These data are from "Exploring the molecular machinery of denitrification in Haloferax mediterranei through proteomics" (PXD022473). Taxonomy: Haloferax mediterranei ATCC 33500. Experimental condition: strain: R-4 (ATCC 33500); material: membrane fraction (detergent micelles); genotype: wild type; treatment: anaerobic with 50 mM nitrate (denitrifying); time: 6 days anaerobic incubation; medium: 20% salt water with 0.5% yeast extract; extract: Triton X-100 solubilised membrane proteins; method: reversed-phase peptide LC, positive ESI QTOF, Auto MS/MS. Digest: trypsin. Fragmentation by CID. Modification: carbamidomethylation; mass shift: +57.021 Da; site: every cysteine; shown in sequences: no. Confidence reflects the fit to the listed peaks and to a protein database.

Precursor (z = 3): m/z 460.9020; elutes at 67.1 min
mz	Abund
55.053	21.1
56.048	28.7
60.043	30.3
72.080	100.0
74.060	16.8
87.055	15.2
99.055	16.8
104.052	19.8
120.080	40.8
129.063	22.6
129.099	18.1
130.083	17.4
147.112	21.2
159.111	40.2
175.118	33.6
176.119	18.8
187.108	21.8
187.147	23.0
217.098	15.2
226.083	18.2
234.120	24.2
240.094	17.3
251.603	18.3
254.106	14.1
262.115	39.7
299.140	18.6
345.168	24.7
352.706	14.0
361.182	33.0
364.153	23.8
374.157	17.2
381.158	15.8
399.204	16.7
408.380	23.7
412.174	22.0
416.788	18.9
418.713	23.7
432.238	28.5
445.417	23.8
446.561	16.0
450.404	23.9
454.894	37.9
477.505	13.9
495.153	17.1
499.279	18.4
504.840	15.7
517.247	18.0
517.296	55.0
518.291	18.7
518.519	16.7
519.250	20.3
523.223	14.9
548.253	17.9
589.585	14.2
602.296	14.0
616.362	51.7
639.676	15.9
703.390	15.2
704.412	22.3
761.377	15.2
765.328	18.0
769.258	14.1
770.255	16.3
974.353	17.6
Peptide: NFVADMSVEQLK, 99%
Molecular formula: C60H97N15O20S; Calculated monoisotopic mass: 1379.6755 Da; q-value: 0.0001; Residues the ladder does not order: N1-F2, A4-M6, E9-L11
Labelled peaks:
- y1, 147.112
- y1++, 74.060
- y4, 517.296
- y5, 616.362
- y6, 703.390
- b2, 262.115
- b3, 361.182
- b7, 765.328
- y1-NH3, 130.083
- y4-H2O, 499.279
- a1, 87.055
- a2, 234.120
- precursor-H2O+++, 454.894
- immonium S, 60.043
- immonium V, 72.080
- immonium M, 104.052
- immonium F, 120.080